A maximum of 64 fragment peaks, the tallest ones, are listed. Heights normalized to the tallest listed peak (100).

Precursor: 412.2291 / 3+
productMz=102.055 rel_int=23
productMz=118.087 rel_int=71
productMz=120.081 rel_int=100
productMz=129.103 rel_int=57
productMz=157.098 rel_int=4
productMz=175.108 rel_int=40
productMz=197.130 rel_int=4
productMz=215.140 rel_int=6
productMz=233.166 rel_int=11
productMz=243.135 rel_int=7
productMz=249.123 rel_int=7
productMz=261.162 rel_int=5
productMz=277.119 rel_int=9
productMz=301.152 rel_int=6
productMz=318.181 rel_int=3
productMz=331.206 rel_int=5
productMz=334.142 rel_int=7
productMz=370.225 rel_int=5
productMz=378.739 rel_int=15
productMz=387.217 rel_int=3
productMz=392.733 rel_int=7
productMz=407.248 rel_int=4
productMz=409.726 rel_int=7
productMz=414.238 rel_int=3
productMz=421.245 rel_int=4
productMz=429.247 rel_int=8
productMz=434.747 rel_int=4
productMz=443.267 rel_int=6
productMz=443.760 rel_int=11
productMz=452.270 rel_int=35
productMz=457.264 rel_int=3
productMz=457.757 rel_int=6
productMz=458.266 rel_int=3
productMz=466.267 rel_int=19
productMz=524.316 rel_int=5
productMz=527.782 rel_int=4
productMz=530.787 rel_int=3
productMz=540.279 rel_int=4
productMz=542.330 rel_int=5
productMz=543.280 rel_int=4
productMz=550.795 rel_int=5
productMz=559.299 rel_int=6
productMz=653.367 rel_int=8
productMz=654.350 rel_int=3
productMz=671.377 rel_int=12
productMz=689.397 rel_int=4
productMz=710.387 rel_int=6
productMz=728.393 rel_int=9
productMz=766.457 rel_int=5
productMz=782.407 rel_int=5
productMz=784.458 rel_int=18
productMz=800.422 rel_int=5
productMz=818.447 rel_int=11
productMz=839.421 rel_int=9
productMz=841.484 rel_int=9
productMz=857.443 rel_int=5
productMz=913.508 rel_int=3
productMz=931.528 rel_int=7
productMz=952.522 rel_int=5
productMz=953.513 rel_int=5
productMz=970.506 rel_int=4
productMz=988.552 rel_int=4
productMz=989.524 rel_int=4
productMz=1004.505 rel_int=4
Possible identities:
- KGDKIELFEGV, 99%
Mods: none
Calculated monoisotopic mass: 1233.6605 Da
Precursor error: +4.0 ppm
Share of listed intensity explained: 60%
Bond coverage: 8 of 10
Order taken from the database: K1-D3
Explained peaks:
102.055 → imm. E
118.087 → y1
120.081 → imm. F
157.098 → y2-H2O
175.108 → y2
215.140 → internal IE-CO
233.166 → internal LF-CO
243.135 → internal IE
249.123 → internal FE-CO
261.162 → internal LF
277.119 → internal FE
301.152 → b3
334.142 → internal FEG
392.733 → b7^2
414.238 → internal GDKI
429.247 → b4
457.264 → b8-H2O^2
457.757 → b8-NH3^2
466.267 → b8^2
524.316 → b5-H2O
530.787 → b9^2
542.330 → b5
559.299 → b10^2
653.367 → b6-H2O
654.350 → b6-NH3
671.377 → b6
784.458 → b7
931.528 → b8

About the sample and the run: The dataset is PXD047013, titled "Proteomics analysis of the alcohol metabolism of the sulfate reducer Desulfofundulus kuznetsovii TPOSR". Species sampled: Desulfofundulus sp. TPOSR. Cell pellets sonicated in Tris-HCl, reduced (DTT), denatured (urea), alkylated (acrylamide), protein aggregation capture on magnetic beads, trypsin digestion, C8 cleanup; nanoLC C18 50 min gradient, Orbitrap Exploris 480 MS/MS, label-free quantification. Recorded for this sample: strain: TPOSR (DSM 110707); genome: GCF_011393055.1; material: cells; treatment: lactate (20 mM) as electron donor; time: mid-exponential phase. Protein digestion was performed with trypsin. The spectra come from Orbitrap Exploris 480, and fragmentation was by HCD.